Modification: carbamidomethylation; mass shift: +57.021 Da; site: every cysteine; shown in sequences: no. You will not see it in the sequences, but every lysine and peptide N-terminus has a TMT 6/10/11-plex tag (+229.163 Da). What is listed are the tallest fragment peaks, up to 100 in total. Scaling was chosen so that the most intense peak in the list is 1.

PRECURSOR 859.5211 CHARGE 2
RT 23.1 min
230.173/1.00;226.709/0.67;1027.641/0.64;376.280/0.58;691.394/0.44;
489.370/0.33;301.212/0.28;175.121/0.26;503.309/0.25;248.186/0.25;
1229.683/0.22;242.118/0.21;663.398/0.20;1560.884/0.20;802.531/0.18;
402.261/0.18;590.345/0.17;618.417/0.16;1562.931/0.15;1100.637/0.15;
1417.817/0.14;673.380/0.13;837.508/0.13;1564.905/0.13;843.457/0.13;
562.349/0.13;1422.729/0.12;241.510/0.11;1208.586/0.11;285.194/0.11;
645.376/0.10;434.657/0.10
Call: ATTSTPQALELK
Certainty: 0.99
PTMs: only the fixed ones
Calculated mass: 1717.0027 Da
Precursor mass error: +14.5 ppm
Explained intensity: 65%
Bond coverage: 9 of 11
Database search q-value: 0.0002
Peak annotations:
230.173: cleaved tag
301.212: b1
376.280: y1
402.261: b2
489.370: y2
503.309: b3
562.349: a4
590.345: b4
618.417: y3
663.398: a5
673.380: b5-H2O
691.394: b5
802.531: y5
1027.641: y7
1100.637: b9
1229.683: b10
1417.817: y11

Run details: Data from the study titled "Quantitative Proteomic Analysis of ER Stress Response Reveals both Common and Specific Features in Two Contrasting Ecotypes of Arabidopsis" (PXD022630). The sample is from Arabidopsis thaliana. Experimental condition: material: whole seedlings. The sample was digested using trypsin. For these measurements the instrument was Q Exactive and fragmentation was done by HCD.